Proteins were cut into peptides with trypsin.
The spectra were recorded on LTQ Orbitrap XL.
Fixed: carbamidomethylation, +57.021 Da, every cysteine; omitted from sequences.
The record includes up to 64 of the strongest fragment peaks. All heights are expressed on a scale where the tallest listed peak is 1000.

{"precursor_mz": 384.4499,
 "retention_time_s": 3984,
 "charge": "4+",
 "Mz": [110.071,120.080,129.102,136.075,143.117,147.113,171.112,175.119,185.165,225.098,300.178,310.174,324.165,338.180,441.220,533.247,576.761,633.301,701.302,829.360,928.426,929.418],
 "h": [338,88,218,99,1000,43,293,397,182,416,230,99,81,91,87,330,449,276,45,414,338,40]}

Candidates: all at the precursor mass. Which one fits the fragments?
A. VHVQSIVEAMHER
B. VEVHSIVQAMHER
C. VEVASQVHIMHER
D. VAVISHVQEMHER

VAVISHVQEMHER, option D. Count the b and y ions that match: 2 for A, 2 for B, 2 for C and 9 for D.

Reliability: 99%
Peak identities: a2 (143.12), y9^2 (576.76), SH internal (225.10), y6 (829.36), y1 (175.12), y7 (928.43), immonium H (110.07), y8^2 (533.25), b2 (171.11), y10^2 (633.30), ISH internal (338.18), y3 (441.22), SHV internal (324.17), y5 (701.30)